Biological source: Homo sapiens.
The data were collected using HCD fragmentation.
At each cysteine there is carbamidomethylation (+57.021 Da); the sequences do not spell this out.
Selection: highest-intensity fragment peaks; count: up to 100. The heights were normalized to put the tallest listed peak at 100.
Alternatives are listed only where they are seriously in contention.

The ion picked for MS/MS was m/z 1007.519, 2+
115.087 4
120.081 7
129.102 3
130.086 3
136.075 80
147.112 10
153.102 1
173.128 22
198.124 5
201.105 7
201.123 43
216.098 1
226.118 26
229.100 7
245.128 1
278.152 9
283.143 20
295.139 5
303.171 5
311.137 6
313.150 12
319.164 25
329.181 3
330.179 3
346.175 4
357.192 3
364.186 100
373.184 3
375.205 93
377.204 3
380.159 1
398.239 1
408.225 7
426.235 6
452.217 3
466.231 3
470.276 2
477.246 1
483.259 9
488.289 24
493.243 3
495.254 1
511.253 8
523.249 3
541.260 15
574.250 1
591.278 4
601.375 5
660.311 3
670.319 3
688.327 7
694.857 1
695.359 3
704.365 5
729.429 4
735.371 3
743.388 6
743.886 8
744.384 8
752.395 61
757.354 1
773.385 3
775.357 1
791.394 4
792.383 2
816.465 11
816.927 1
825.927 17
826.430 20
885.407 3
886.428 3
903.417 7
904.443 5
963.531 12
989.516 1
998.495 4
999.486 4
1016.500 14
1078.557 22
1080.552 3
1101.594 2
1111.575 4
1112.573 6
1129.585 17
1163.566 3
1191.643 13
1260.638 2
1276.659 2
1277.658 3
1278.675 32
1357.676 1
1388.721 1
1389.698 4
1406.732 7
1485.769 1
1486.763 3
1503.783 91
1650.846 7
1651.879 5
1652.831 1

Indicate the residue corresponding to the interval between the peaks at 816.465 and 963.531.
The gap equals 147.066 and corresponds to phenylalanine (F), which has a residue mass of 147.068.

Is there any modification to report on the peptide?
No modifications to list.

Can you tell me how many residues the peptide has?
The peptide is 17 residues long.

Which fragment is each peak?
Imm-F at 120.081, y1-H2O at 129.102, y1-NH3 at 130.086, Imm-Y at 136.075, y1 at 147.112, a2 at 173.128, PQ-CO internal at 198.124, PM-CO internal at 201.105, b2 at 201.123, QS internal at 216.098, PQ internal at 226.118, PM internal at 229.100, FP internal at 245.128, y2 at 278.152, YF-CO internal at 283.143, PQS-H2O internal at 295.139, YF internal at 311.137, PQS internal at 313.150, QSL internal at 329.181, b3-H2O at 346.175, y3-H2O at 357.192, b3 at 364.186, FPQ internal at 373.184, y3 at 375.205, PQSL internal at 426.235, y4-H2O at 470.276, a4 at 483.259, y4 at 488.289, b4-H2O at 493.243, b4 at 511.253, PQSLD internal at 541.260, y5 at 601.375, PQSLDF internal at 688.327, y12-H2O^2 at 694.857, y12-NH3^2 at 695.359, y6 at 729.429, y13-H2O^2 at 743.388, y13-NH3^2 at 743.886, y13-NH3^2 M+1 at 744.384, y13^2 at 752.395, y7 at 816.465, y14-H2O^2 at 816.927, y14^2 at 825.927, y14^2 M+1 at 826.430, y8 at 963.531, y9 at 1078.557, y10 at 1191.643, y11 at 1278.675, y12-H2O at 1388.721, y12-NH3 at 1389.698, y12 at 1406.732, y13-H2O at 1485.769, y13-NH3 at 1486.763, y13 at 1503.783, y14 at 1650.846

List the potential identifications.
SLYFPQSLDFSQILPMK (prob. 0.99)

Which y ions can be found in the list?
y1, y2, y3, y4, y5, y6, y7, y8, y9, y10, y11, y12, y13 and y14.